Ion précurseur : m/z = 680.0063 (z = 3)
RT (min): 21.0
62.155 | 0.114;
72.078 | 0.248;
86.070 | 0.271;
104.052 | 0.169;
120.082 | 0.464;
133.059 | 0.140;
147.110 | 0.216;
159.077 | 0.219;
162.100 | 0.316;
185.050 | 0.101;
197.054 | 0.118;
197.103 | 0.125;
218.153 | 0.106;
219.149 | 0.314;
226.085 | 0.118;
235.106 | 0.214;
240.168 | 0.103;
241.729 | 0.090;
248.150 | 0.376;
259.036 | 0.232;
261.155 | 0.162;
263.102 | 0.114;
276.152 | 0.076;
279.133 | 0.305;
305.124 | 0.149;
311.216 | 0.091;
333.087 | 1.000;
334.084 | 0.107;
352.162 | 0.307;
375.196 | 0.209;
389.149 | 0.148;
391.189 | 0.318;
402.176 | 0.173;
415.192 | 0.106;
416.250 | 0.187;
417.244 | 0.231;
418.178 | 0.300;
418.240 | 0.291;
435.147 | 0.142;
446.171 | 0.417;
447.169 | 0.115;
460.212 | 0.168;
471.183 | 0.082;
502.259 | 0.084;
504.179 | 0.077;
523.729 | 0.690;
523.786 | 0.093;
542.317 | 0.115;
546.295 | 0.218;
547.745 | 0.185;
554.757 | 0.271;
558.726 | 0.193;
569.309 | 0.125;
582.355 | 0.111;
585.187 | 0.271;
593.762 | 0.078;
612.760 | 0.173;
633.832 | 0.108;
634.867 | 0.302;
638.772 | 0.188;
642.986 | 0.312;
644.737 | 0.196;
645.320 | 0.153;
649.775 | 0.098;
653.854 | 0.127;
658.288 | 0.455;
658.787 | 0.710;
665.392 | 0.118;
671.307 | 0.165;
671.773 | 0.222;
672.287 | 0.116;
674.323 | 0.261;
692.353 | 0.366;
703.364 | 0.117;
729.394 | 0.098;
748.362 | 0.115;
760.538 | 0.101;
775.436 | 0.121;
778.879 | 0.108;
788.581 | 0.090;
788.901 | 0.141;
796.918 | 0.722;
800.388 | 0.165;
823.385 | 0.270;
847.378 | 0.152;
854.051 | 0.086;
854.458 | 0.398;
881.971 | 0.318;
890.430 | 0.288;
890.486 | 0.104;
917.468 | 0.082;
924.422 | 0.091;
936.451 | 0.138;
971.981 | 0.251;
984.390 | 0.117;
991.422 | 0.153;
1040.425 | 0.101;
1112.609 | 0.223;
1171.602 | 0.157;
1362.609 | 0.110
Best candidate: DC(+57.02)GIPLSHLQVDGGLTNNK
Confidence: strong
PTMs: carbamidomethylation on C2
Molecular formula: C85H140N26O30S
Error: +1.0 ppm
Matched intensity: 19%
Bonds covered: 7 of 18
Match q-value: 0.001
Protein match: glycerol kinase (GK2, F6UEE0)
Residues: 390-408
Organism: Equus caballus
Neutral mass: 2036.997 Da
Stretches of unproven order: D1-C2, P5-Q10, V11-D12, G13-T16, N18-K19
Peak annotations: 72.078 (imm(V)), 261.155 (y2), 333.087 (b3), 375.196 (y3), 446.171 (b4), 569.309 (y16^3), 674.323 (parent-NH3^3), 703.364 (y7), 796.918 (y15^2), 800.388 (y8-H2O), 881.971 (y17^2), 917.468 (y9)

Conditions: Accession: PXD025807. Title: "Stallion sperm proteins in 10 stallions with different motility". Sample origin: Equus caballus. The sample: material: spermatozoa; method: reversed-phase UHPLC, positive ESI, Q-TOF, auto MS/MS, label-free. Proteins were digested with trypsin. Acquired with CID fragmentation.